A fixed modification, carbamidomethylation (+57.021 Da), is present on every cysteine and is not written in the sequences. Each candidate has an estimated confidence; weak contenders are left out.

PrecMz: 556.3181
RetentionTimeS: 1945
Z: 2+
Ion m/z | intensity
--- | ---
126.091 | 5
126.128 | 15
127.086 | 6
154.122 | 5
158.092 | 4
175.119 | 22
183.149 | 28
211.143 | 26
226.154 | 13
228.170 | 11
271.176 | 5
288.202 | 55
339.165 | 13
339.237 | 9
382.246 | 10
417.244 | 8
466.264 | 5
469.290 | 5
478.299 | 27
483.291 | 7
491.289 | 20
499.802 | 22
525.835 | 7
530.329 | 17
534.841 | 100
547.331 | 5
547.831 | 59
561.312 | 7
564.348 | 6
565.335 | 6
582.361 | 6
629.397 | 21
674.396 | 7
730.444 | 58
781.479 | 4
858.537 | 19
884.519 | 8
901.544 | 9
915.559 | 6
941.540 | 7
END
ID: [Gln->pyro-Glu]-QGK[Acetyl]VIAAFPR (fairly high)
Modifications: cyclisation to pyroglutamate on the N-terminus and acetylation on K3
Chemical formula: C52H82N14O13
Precursor error: +2.8 ppm
Explained intensity: 8%
Backbone bonds with an ion: 4 of 9
From protein: Large ribosomal subunit protein uL24 (rplX, Q9L0C9)
Location: 20-29
Protein's organism: Streptomyces coelicolor
Assignments: 126.09 imm. K(ac)-NH3 | 158.09 y1-NH3 | 175.12 y1 | 339.17 b3 | 561.31 y5 | 674.40 y6

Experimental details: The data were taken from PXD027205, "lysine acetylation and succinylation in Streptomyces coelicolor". The sample was sourced from Streptomyces coelicolor. Mycelium from TSB with 50 mM glucose was lysed in urea buffer with deacetylase inhibitors, TCA-precipitated and trypsin-digested. Acetyl- or succinyl-lysine peptides were enriched with antibody beads and run by nanoLC-MS/MS, data-dependent top 20, on a Q Exactive Orbitrap. Experimental condition: strain: M145; material: mycelium cells; medium: TSB with 50 mM glucose; time: log phase, 2 days. The protease here was trypsin. The mass spectrometer used was Q Exactive HF-X, with HCD as the fragmentation method.